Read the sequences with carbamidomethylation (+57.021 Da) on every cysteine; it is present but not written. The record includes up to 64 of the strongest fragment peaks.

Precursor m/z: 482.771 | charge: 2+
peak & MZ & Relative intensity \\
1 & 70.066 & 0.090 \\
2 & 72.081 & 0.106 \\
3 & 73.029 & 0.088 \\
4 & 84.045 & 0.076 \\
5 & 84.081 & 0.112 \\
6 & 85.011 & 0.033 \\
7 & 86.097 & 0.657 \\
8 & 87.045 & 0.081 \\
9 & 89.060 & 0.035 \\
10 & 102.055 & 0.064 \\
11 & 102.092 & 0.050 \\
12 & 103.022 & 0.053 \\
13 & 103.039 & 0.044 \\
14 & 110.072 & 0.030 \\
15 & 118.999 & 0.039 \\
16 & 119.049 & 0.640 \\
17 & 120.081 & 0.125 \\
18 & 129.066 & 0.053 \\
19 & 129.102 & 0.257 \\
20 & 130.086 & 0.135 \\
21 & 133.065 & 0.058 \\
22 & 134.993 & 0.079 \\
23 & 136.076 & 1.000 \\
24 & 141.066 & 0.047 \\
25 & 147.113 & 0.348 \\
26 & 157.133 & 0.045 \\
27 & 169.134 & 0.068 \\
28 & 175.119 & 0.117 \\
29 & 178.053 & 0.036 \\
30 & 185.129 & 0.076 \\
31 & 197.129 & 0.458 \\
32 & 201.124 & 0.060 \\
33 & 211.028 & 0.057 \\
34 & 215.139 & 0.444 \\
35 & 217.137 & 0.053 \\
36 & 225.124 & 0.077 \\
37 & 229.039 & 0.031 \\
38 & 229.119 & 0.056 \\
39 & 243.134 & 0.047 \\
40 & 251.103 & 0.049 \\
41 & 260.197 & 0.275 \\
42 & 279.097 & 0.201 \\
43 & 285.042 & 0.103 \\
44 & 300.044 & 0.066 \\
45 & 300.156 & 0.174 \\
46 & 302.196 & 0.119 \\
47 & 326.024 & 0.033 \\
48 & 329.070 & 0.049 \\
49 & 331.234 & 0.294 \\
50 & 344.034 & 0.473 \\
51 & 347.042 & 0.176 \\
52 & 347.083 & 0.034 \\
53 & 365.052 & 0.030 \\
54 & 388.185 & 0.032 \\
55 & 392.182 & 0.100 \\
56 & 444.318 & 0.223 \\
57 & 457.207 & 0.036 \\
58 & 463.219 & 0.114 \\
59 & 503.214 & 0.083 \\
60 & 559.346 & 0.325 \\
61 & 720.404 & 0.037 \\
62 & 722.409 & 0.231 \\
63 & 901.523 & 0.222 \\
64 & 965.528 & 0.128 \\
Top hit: ELYDIALK
Posterior probability: 0.99
PTMs: none
Elemental formula: C45H73N9O14
Bonds covered: 6 of 7
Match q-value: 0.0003
Species: Saccharomyces cerevisiae
Neutral mass: 963.527 Da
Order taken from the database: E1-L2
What each peak is: 84.045 -> immonium E-H2O | 84.081 -> immonium K-NH3 | 86.097 -> immonium L/I | 102.055 -> a1 | 129.102 -> y1-H2O | 130.086 -> y1-NH3 | 136.076 -> immonium Y | 147.113 -> y1 | 157.133 -> int. IA-CO | 185.129 -> int. IA | 201.124 -> int. DI-CO | 215.139 -> a2 | 225.124 -> b2-H2O | 229.119 -> int. DI | 243.134 -> b2 | 251.103 -> int. YD-CO | 260.197 -> y2 | 279.097 -> int. YD | 300.156 -> int. DIA | 331.234 -> y3 | 388.185 -> b3-H2O | 392.182 -> int. LYD | 444.318 -> y4 | 463.219 -> int. YDIA | 503.214 -> b4-H2O | 559.346 -> y5 | 722.409 -> y6

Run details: Species in the dataset: Chlamydomonas reinhardtii and Saccharomyces cerevisiae. Conditions of this sample: material: cell lysate; medium: full medium with 2% glucose; extract: GFP-Trap co-immunoprecipitation, on-bead tryptic digest. Enzyme used for proteolysis: trypsin. Acquisition was done on Q Exactive HF. Note that fragments of known charge are reported as if singly charged.